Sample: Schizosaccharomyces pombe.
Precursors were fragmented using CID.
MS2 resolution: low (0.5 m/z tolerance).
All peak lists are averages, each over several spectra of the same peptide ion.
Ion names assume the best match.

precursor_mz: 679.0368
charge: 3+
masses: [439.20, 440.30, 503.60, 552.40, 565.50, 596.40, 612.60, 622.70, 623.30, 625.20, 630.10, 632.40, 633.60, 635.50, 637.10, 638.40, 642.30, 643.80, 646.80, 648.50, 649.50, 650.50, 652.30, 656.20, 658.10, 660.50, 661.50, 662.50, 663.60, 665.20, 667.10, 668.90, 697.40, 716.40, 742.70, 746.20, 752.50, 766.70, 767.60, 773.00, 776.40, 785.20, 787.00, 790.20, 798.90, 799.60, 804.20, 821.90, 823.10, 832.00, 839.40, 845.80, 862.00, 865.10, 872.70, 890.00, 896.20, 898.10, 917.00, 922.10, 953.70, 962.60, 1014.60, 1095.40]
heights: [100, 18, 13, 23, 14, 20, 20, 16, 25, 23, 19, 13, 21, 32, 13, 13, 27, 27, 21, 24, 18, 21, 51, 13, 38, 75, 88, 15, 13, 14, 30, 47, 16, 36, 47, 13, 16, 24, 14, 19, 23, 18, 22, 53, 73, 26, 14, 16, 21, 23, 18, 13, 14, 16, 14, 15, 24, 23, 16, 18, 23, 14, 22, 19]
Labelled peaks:
439.20  y3
552.40  y4
623.30  y5
752.50  y6
660.50  y12++
766.70  y14++
823.10  y15++
917.00  y17++
716.40  b7
1014.60  b10
642.30  b13++
742.70  b15++
798.90  b16++
790.20  b16-H2O++
440.30  y3 13C
Matches:
1. SDTSIVIGQLVGLEALYEK	0.99
Mods: none
Chemical formula: C91H151N21O31
Theoretical neutral mass: 2034.0885 Da
Explained intensity: 35%
Bond coverage: 9 of 18
Species: Schizosaccharomyces pombe